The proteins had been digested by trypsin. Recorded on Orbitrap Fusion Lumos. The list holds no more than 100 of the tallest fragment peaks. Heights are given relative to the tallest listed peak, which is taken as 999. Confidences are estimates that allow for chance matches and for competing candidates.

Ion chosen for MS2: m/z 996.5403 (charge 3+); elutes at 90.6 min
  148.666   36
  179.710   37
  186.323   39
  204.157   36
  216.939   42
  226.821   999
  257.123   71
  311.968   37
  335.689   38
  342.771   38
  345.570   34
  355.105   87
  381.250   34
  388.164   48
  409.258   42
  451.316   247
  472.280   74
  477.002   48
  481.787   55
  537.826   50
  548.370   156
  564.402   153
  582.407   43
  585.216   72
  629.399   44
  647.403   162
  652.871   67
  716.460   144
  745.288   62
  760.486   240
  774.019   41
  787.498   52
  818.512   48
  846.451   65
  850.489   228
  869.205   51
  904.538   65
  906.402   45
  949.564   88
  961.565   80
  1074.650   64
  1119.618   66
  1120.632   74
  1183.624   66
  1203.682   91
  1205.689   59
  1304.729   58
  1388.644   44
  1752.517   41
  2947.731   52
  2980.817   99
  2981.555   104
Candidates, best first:
  [TMTpro]-GATLIGSGIETMQQISM[Oxidation]VGNDLK[TMTpro] (confident, 99%)
Chemical formula: C115[13C]14H221N29[15N]4O42S2; Monoisotopic mass: 2986.5964 Da; Intensity explained: 34%; Cleavages seen: 12 of 22; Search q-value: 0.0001; Observed mass: 2986.599 Da
Ions assigned: y1 = 451.316, y2 = 564.402, y5 = 850.489, y6 = 949.564, y8 = 1183.624, b4 = 647.403, b5 = 760.486, b7 = 904.538, b8 = 961.565, b9 = 1074.650, b10 = 1203.682, b11 = 1304.729, b4-H2O = 629.399, int MQQ = 388.164